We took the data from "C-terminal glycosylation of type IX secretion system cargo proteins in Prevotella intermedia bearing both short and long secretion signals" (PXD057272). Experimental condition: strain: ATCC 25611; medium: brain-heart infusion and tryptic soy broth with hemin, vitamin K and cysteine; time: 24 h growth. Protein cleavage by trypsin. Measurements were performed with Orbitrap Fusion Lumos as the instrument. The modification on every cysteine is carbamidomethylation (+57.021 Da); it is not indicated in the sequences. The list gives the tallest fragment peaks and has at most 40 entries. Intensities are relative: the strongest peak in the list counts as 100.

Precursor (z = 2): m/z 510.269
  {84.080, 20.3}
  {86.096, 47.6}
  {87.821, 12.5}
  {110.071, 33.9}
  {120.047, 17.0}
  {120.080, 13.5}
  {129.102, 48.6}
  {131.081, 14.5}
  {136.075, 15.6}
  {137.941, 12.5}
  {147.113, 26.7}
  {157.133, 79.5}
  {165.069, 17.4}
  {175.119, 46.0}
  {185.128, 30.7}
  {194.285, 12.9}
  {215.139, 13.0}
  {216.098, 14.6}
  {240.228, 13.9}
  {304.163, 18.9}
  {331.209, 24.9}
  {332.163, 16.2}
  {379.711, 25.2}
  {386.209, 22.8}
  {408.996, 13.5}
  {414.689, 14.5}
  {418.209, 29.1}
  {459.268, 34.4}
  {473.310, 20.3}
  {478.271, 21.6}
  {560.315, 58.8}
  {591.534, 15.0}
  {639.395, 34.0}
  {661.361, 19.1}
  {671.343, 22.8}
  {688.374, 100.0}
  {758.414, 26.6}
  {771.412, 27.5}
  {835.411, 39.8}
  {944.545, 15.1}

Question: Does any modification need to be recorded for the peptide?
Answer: Yes. Modification(s): oxidation on M3.

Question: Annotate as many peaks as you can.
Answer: 86.096 imm. L/I, 157.133 a2, 175.119 y1, 185.128 b2, 331.209 y3, 332.163 b3, 386.209 y7-CH4SO 2+, 418.209 y7 2+, 459.268 y4, 478.271 p-CH4SO 2+, 560.315 y5, 671.343 y6-NH3, 688.374 y6, 771.412 y7-CH4SO, 835.411 y7

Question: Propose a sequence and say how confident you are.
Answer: ALM[+15.9949]QTQGVR
How sure: 0.99
Competing matches: none found

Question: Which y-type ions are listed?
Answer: y1, y3, y4, y5, y6 and y7.

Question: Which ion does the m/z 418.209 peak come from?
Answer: At m/z 418.209: y7 2+, corresponding to the last 7 residues (MQTQGVR), charge 2+.